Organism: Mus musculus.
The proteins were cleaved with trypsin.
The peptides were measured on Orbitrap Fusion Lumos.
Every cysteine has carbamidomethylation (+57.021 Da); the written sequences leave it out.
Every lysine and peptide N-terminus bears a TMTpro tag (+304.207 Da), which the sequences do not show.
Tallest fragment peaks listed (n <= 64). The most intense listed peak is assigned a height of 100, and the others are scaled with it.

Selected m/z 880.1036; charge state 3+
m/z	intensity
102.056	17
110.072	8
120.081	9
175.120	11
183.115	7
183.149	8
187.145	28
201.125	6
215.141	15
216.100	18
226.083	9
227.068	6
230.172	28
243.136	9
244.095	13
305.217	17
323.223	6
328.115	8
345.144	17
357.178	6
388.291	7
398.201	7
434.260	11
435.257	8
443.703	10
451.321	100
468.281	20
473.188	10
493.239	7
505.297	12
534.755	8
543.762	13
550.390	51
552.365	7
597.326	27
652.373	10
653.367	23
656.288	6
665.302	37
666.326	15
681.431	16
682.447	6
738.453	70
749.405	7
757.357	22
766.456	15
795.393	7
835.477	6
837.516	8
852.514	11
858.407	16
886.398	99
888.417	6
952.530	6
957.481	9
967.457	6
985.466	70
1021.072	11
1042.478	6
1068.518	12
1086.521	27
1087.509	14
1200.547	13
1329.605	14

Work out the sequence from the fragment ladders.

Precursor: m/z 880.1036; charge: 3+; neutral mass: 2637.289 Da.

The y ladder begins at 19.018 (water plus a proton) and is read from the C-terminus:
y1 451.321: +432.303 = K(+304.21)
y2 550.390: +99.069 = V
y3 681.431: +131.041 = M
y4 738.453: +57.022 = G
y5 837.516: +99.063 = V
Remainder from the last y ion to MH+: 1800.78 = a gap (residues unknown)

b ladder as read from the N-terminus, with a proton (1.007) as the base:
b1 468.281: +467.274 = Y with the terminal +304.21
b2 597.326: +129.045 = E
b3 757.357: +160.031 = C(+57.02)
b4 886.398: +129.041 = E
b5 985.466: +99.068 = V
b6 1086.521: +101.055 = T
b7 1200.547: +114.026 = N
b8 1329.605: +129.058 = E

The complement of y 837.516 lies 472.18 from b 1329.605: a gap (residues unknown)

Result: YECEVTNE<gap 472.18>VGMVK, incomplete where a mass is shown.

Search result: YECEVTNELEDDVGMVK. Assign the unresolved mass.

472.18 = LEDD (calculated 472.181)
Peptide mass: 2637.280 Da (calculated).

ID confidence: 0.99
Peak annotations: 451.321 -> y1, 550.390 -> y2, 681.431 -> y3, 738.453 -> y4, 837.516 -> y5, 468.281 -> b1, 597.326 -> b2, 757.357 -> b3, 886.398 -> b4, 985.466 -> b5, 1086.521 -> b6, 1200.547 -> b7, 1329.605 -> b8, 967.457 -> b5-H2O, 1068.518 -> b6-H2O, 858.407 -> a4, 183.115 -> internal VT-H2O, 201.125 -> internal VT, 215.141 -> internal EL-CO, 216.100 -> internal TN, 226.083 -> internal NE-H2O, 243.136 -> internal EL, 244.095 -> internal NE, 345.144 -> internal TNE, 357.178 -> internal NEL, 473.188 -> internal LEDD, 102.056 -> immonium E, 305.217 -> whole tag